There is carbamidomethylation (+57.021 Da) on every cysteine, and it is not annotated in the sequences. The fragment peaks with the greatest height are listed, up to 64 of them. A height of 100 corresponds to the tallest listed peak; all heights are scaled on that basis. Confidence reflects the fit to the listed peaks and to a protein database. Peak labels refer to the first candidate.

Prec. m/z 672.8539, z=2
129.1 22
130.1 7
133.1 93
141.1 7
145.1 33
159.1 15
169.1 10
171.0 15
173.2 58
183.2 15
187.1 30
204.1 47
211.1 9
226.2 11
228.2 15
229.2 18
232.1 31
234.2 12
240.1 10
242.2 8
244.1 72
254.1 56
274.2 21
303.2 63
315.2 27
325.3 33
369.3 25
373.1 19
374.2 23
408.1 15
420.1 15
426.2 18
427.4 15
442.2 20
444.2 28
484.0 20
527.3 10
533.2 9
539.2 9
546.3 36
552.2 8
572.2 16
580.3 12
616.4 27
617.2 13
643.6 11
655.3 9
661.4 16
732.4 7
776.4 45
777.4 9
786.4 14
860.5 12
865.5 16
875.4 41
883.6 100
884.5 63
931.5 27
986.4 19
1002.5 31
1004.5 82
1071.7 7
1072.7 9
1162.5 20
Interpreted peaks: 129.1 [y1-H2O] | 145.1 [a2] | 173.2 [b2] | 234.2 [y2] | 274.2 [b3] | 420.1 [y4] | 442.2 [y9 2+] | 444.2 [b5-H2O] | 616.4 [y6] | 786.4 [y8] | 865.5 [y9-H2O] | 883.6 [y9] | 884.5 [y9 iso1] | 1071.7 [y11]
Proposed peptide: TATSTPIGPVDASK (almost certain, 99%)
Modifications: none | Theoretical neutral mass: 1343.6933 Da | Precursor error: -0.0 ppm | Share of listed intensity explained: 27% | Protein match: Agmatinase (MSMEI_4349, I7GDH8) | Protein positions: 2-15 | Measured neutral mass: 1343.693 Da | Residues whose order the peaks leave open: T1-A2, S4-T5, I7-G8, P9-V10, D11-A12, S13-K14

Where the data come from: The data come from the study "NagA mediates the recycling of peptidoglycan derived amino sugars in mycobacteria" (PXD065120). The sample originates from Mycolicibacterium smegmatis. Recorded for this sample: material: whole cells; medium: Middlebrook 7H9; time: mid-exponential phase (OD600 0.8); genotype: wild type. Digest: trypsin. What were the spectra measured on? Orbitrap Fusion. Low-resolution MS/MS; allow 0.5 m/z on fragment masses.